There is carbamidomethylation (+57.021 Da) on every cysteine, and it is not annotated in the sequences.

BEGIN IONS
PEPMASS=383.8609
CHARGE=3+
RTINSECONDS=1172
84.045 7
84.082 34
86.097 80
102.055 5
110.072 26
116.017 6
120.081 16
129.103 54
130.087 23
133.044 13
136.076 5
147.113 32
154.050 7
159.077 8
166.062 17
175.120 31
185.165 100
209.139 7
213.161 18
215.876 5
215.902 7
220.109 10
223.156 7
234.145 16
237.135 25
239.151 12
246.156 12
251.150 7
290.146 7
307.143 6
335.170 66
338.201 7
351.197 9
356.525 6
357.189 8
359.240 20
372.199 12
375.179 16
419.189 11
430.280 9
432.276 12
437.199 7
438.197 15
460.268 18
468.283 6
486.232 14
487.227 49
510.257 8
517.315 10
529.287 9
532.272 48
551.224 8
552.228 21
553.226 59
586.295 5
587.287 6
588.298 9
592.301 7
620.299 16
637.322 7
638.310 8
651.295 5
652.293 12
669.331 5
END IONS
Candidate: RAEEM(+15.99)SAIAR
How sure: secure
Monoisotopic mass: 1148.5608 Da | Precursor mass error: +0.1 ppm | Explained intensity: 17% | Backbone bonds with an ion: 7 of 9 | Protein's organism: Ectocarpus siliculosus | Precursor neutral mass: 1148.561 Da | Stretches of unproven order: R1-E3
Assigned peaks:
| m/z | ion |
|---|---|
| 175.120 | y1 |
| 246.156 | y2 |
| 359.240 | y3 |
| 430.280 | y4 |
| 517.315 | y5 |
| 357.189 | b3 |
| 486.232 | b4 |
| 84.045 | imm E-H2O |
| 86.097 | imm L/I |
| 102.055 | imm E |

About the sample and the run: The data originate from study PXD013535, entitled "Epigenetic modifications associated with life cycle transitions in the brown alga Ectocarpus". organism=Ectocarpus siliculosus. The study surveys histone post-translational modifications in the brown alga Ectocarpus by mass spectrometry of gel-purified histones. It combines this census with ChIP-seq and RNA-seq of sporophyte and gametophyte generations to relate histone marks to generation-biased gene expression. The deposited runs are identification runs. The sample: strain: Ec32; material: histones from isolated nuclei; extract: acid-extracted histones, SDS-PAGE gel band, protease digest. Proteolysis: trypsin. The instrument in this experiment was Q Exactive HF-X; ions were fragmented by HCD.